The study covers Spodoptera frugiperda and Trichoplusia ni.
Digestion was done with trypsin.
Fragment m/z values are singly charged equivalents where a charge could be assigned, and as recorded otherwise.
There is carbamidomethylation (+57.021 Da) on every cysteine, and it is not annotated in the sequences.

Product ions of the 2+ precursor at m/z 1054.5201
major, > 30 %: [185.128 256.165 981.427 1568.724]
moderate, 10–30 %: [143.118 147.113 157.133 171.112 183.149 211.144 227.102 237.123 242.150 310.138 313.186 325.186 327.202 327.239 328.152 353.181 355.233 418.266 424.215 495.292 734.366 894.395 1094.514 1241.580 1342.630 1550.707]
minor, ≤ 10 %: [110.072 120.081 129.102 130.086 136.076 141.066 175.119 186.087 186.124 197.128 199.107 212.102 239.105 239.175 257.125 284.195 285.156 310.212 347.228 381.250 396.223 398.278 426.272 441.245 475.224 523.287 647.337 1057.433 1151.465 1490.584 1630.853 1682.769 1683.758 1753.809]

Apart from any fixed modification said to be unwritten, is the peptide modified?
Nope.

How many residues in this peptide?
20 residues long.

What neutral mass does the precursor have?
Mass (neutral) 2107.026 Da, computed as (m/z − 1.00728) × 2.

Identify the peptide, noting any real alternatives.
1. ALAVANPETFLSCSNDASIK | 99%

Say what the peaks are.
256.165 b3; 1568.724 y14; 185.128 b2; 981.427 y9; 1094.514 y10; 355.233 b4; 327.239 a4; 1342.630 y12; 1241.580 y11; 894.395 y8; 171.112 int. AV; 143.118 int. AV-28; 418.266 y4; 157.133 a2; 734.366 y7; 227.102 int. PE; 242.150 int. AVA; 147.113 y1; 310.138 int. PET-18; 328.152 int. PET; 1550.707 y14-18; 129.102 y1-18; 523.287 b6-17; 284.195 int. LAV; 347.228 y3; 426.272 b5; 120.081 imm(F); 1753.809 y16; 647.337 y6; 285.156 int. VAN; 186.087 int. AN; 1683.758 y15 M+1; 130.086 y1-17; 398.278 a5; 212.102 int. NP; 475.224 int. PETF; 199.107 int. PE-28; 1682.769 y15

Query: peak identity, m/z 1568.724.
That peak, m/z 1568.724, is y14: the last 14 residues (PETFLSCSNDASIK), charge 1+.

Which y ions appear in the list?
y1, y3, y4, y6, y7, y8, y9, y10, y11, y12, y14, y15 and y16.